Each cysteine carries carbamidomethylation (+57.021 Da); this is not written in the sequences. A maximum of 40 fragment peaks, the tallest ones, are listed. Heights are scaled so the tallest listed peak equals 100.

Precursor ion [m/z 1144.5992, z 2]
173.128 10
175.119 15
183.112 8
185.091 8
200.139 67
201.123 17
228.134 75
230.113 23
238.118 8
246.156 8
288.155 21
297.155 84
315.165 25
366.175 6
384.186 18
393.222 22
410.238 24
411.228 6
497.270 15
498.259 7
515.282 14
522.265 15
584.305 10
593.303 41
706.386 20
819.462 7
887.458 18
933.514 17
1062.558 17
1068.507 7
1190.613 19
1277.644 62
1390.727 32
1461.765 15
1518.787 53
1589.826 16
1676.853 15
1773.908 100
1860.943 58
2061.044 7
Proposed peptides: {"NISISPSAGALSQENLIAEFAR": 0.99}
Mods: none
Mass error: +1.3 ppm
Cleavages seen: 20 of 21
From protein: EF-hand domain-containing protein (PHATRDRAFT_54954, B7G8H4)
Species: Phaeodactylum tricornutum
Order not fixed by the main ion series: N1-I2
Assignments: 175.119 = y1; 246.156 = y2; 393.222 = y3; 522.265 = y4; 593.303 = y5; 706.386 = y6; 819.462 = y7; 933.514 = y8; 1062.558 = y9; 1190.613 = y10; 1277.644 = y11; 1390.727 = y12; 1461.765 = y13; 1518.787 = y14; 1589.826 = y15; 1676.853 = y16; 1773.908 = y17; 887.458 = y17²⁺; 1860.943 = y18; 2061.044 = y20; 228.134 = b2; 315.165 = b3; 515.282 = b5; 297.155 = b3-H2O; 410.238 = b4-H2O; 497.270 = b5-H2O; 498.259 = b5-NH3; 200.139 = a2; 173.128 = IS-CO internal; 183.112 = IS-H2O internal; 185.091 = SP internal; 201.123 = IS internal; 288.155 = SIS internal; 384.186 = PSAGA internal

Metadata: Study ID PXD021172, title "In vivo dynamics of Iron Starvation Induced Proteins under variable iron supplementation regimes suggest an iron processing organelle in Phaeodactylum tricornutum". Source organism: Phaeodactylum tricornutum. Experimental condition: material: cells. The proteins underwent trypsin digestion. Spectra from Q Exactive Plus.